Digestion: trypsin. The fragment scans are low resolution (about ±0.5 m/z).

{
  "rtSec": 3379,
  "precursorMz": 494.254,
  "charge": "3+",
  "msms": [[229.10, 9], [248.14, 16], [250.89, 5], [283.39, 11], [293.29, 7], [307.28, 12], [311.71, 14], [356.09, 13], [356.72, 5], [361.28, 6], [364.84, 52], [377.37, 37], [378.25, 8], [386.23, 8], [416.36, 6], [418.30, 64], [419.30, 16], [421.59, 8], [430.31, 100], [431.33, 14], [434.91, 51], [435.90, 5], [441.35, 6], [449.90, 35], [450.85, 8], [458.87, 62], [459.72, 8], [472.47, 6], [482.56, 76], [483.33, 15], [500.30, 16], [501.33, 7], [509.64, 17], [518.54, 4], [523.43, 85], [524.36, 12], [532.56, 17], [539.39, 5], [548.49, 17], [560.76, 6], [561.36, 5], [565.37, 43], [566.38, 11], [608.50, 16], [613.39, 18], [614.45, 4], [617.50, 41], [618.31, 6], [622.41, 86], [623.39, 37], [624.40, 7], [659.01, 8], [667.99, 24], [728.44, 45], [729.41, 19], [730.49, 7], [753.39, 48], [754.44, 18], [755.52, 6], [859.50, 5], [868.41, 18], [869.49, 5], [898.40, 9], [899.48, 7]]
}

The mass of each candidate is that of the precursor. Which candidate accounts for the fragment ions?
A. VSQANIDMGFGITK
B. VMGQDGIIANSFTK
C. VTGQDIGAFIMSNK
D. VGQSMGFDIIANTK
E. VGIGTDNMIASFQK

Answer: A

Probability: 0.99
Fragment matches: [(248.14, "y2"), (283.39, "y5^2"), (311.71, "y6^2"), (361.28, "y3"), (364.84, "b7^2"), (377.37, "y7^2"), (386.23, "b4"), (418.30, "y4"), (419.30, "y4+i"), (430.31, "b8^2"), (434.91, "y8^2"), (449.90, "b9-18^2"), (458.87, "b9^2"), (500.30, "b5"), (501.33, "b5+i"), (523.43, "b10-18^2"), (532.56, "b10^2"), (548.49, "y10^2"), (560.76, "b11^2"), (565.37, "y5"), (566.38, "y5+i"), (608.50, "b12-18^2"), (613.39, "b6"), (614.45, "b6+i"), (617.50, "b12^2"), (622.41, "y6"), (623.39, "y6+i"), (659.01, "b13-18^2"), (667.99, "b13^2"), (728.44, "b7"), (729.41, "b7+i"), (753.39, "y7"), (754.44, "y7+i"), (859.50, "b8"), (868.41, "y8"), (869.49, "y8+i"), (898.40, "b9-18")]